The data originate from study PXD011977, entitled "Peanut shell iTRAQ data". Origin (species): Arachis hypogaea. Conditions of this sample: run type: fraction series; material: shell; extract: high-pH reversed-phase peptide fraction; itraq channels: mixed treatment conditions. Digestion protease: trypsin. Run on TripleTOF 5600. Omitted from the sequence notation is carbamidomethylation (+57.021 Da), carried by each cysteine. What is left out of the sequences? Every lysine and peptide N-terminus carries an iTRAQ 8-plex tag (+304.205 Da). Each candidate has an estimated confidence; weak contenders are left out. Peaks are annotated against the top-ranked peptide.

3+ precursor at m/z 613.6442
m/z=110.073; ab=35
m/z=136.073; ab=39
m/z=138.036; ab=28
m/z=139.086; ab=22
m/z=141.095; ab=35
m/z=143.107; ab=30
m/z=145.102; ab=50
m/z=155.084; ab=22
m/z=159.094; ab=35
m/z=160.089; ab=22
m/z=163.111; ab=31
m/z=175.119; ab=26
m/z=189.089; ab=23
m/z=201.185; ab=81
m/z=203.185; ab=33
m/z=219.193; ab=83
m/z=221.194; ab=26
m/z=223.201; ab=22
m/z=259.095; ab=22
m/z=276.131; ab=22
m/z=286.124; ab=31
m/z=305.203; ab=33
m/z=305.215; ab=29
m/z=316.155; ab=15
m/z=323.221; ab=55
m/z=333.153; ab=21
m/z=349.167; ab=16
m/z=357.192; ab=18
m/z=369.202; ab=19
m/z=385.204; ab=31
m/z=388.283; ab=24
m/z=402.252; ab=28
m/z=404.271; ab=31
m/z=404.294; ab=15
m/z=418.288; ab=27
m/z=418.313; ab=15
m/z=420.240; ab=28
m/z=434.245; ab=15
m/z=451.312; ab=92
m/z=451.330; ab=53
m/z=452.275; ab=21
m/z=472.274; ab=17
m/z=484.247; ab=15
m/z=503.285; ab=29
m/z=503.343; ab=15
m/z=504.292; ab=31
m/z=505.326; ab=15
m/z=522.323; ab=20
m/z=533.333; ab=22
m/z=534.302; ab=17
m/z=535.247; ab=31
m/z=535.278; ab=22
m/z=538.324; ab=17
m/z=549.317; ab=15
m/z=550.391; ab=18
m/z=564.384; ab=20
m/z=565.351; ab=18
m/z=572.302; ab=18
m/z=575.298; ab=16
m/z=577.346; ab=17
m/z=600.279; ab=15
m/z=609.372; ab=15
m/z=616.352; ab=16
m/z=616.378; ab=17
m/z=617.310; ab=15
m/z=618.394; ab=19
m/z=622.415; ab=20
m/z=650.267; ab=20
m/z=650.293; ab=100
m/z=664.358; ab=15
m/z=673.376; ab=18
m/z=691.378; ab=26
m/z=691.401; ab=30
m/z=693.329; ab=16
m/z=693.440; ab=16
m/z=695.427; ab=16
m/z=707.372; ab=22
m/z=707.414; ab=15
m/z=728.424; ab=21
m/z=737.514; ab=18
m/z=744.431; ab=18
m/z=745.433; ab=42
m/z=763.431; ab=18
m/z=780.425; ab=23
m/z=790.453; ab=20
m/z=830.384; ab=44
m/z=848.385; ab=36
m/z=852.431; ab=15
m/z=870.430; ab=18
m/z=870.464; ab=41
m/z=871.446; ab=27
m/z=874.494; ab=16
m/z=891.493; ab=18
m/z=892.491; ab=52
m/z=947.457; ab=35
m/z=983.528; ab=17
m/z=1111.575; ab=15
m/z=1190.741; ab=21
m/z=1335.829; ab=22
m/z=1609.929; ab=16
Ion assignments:
- y(1), 175.119
- cleaved tag, 305.215
- y(4)-NH3, 385.204
- y(4), 402.252
- b(1), 420.240
- y(5), 503.285
- y(5)+i, 504.292
- b(2), 535.278
- y(6), 616.378
- b(3), 650.293
- y(7), 744.431
- y(7)+i, 745.433
- b(5)-H2O, 830.384
- b(5), 848.385
- y(8)-NH3, 874.494
- y(8), 891.493
- y(8)+i, 892.491
- b(6), 947.457
Ranked matches:
1) DDDPTVFQLTIGGR via the M+1 peak | 0.50
2) DDDPTVFQ[Deamidated]LTIGGR | 0.40
The extra dalton could be deamidation or an isotope peak.